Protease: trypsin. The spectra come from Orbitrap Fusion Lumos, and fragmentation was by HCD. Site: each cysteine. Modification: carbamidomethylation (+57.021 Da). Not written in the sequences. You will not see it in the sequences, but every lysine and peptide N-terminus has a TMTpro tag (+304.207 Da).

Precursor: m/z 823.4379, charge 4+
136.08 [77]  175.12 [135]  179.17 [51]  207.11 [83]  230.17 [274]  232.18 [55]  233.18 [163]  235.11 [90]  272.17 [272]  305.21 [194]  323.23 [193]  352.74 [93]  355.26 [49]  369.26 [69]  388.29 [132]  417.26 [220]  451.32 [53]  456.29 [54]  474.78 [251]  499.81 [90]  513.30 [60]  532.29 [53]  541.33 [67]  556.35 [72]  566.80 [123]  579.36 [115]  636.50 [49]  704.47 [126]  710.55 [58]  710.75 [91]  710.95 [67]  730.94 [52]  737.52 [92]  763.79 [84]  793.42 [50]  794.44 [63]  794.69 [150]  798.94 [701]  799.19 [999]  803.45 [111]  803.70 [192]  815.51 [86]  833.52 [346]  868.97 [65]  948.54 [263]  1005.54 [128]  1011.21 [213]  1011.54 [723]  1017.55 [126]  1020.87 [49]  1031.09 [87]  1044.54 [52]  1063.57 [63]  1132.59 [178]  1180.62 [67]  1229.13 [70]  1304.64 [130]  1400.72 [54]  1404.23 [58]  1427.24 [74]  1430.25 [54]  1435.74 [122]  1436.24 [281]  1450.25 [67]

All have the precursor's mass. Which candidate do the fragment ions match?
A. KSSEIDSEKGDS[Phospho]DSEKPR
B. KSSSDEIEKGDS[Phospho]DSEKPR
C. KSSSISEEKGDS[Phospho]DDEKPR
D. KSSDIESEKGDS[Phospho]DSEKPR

Candidate C. Number of matched b and y ions: 9 for A, 10 for B, 16 for C and 9 for D.

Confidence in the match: 99%
Assignments:
| m/z | ion |
|---|---|
| 175.12 | y1 |
| 272.17 | y2 |
| 305.21 | whole tag |
| 352.74 | y3^2 |
| 369.26 | b1^2 |
| 417.26 | y4^2 |
| 456.29 | b3^2 |
| 474.78 | y5^2 |
| 499.81 | b4^2 |
| 532.29 | y6^2 |
| 556.35 | b5^2 |
| 566.80 | y7-98^2 |
| 704.47 | y3 |
| 737.52 | b1 |
| 798.94 | prec-98^4 |
| 799.19 | prec-98^4 M+1 |
| 815.51 | y4-18 |
| 833.52 | y4 |
| 868.97 | y10-98^2 |
| 948.54 | y5 |
| 1031.09 | b11^2 |
| 1063.57 | y6 |
| 1132.59 | y7-98 |
| 1180.62 | b14-98^2 |
| 1304.64 | y9-98 |